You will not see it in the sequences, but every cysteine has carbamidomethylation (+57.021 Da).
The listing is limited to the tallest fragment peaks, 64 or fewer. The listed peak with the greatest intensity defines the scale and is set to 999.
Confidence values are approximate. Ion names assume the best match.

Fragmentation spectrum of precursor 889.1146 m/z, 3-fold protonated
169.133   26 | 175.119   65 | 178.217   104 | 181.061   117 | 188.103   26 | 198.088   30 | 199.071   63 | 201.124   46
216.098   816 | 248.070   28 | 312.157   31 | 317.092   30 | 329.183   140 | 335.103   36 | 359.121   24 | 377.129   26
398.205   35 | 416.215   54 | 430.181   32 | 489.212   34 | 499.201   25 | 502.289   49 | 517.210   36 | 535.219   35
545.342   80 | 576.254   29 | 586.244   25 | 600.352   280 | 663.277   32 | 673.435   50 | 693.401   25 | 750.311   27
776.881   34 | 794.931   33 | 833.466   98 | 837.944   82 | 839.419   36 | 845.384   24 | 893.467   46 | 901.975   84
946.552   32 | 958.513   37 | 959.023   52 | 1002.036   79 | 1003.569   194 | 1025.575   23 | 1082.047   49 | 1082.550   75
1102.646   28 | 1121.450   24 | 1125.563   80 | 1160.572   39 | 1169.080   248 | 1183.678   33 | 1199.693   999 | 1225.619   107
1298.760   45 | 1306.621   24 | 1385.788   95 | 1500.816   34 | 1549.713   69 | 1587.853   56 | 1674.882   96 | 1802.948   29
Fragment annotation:
175.119 → y(1)
188.103 → a(2)
198.088 → b(2)-H2O
199.071 → b(2)-NH3
201.124 → internal IS
216.098 → b(2)
248.070 → internal SC
312.157 → b(3)-NH3
317.092 → internal SSC-H2O
329.183 → b(3)
335.103 → internal SSC
377.129 → internal SSDS
398.205 → b(4)-H2O
416.215 → b(4)
489.212 → internal CSLQ
502.289 → y(9)^2
545.342 → y(5)
600.352 → y(11)^2
663.277 → b(6)
673.435 → y(6)
693.401 → y(13)^2
750.311 → b(7)
833.466 → y(7)
837.944 → y(16)^2
845.384 → b(8)-H2O
893.467 → y(17)-NH3^2
901.975 → y(17)^2
946.552 → y(8)
958.513 → y(18)^2
959.023 → y(18)^2 M+1
1002.036 → y(19)^2
1003.569 → y(9)
1082.047 → y(20)^2
1082.550 → y(20)^2 M+1
1102.646 → y(10)
1125.563 → y(21)^2
1160.572 → y(22)-NH3^2
1169.080 → y(22)^2
1199.693 → y(11)
1225.619 → y(23)^2
1298.760 → y(12)
1385.788 → y(13)
1500.816 → y(14)
1587.853 → y(15)
1674.882 → y(16)
1802.948 → y(17)
Putative peptide: SQISSCSLQSSDSVPVGLCKGSLIR (99%)
Formula: C109H189N33O40S2
Calculated mass: 2664.3211 Da
Error: +0.3 ppm
Intensity explained: 87%
Backbone bonds with an ion: 20 of 24
Neutral mass: 2664.322 Da

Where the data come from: Origin (species): Macaca mulatta. Aged female rhesus monkeys received a cortical injury to the hand area of primary motor cortex and were given intravenous vehicle (PBS) or mesenchymal stromal cell-derived extracellular vesicles; brain tissue, CSF and plasma proteomes were profiled over time. These runs are depleted plasma collected 14 days after injury, before the second infusion, from six monkeys. Proteins were cut into peptides with trypsin. Run on Orbitrap Fusion Lumos, fragmented with HCD.